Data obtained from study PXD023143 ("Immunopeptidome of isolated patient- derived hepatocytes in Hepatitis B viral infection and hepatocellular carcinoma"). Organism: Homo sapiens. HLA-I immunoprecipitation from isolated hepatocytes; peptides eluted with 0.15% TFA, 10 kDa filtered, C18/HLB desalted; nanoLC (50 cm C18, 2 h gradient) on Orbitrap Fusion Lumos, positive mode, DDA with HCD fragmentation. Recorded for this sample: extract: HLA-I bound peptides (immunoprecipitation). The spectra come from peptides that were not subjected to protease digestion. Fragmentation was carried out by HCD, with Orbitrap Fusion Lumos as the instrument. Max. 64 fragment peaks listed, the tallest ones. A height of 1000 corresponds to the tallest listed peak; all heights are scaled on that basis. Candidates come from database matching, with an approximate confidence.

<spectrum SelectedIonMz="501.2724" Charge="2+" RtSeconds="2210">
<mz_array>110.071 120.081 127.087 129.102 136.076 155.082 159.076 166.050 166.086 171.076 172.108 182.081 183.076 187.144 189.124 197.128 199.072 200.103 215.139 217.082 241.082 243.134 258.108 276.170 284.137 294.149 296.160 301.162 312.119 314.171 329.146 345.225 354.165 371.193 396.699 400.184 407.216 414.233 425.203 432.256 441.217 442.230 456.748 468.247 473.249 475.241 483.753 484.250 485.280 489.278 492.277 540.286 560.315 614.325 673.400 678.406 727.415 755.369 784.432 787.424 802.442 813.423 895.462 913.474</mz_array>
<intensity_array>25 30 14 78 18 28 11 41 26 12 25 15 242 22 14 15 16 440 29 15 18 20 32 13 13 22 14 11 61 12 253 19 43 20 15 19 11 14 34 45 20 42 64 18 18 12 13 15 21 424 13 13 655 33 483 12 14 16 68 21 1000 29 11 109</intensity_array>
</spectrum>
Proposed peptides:
  AQELAGSRIG (99%)
PTMs: none; Mass error: +0.1 ppm; Explained intensity: 85%; Bond coverage: 7 of 9; From protein: Hydroxymethylglutaryl-CoA synthase, mitochondrial (HMGCS2, P54868); Organism: Homo sapiens
Assigned peaks:
172.11  a2
183.08  b2-NH3
189.12  y2
200.10  b2
215.14  internal-EL-CO
243.13  internal-EL
258.11  internal-QE
296.16  internal-ELA-H2O
301.16  internal-GSR
312.12  b3-NH3
314.17  internal-ELA
329.15  b3
345.23  y3
371.19  internal-QEL
407.22  b8^2
414.23  a4
425.20  b4-NH3
432.26  y4
442.23  b4
456.75  y9-H2O^2
489.28  y5
560.32  y6
673.40  y7
784.43  y8-H2O
802.44  y8
813.42  b8
913.47  y9-NH3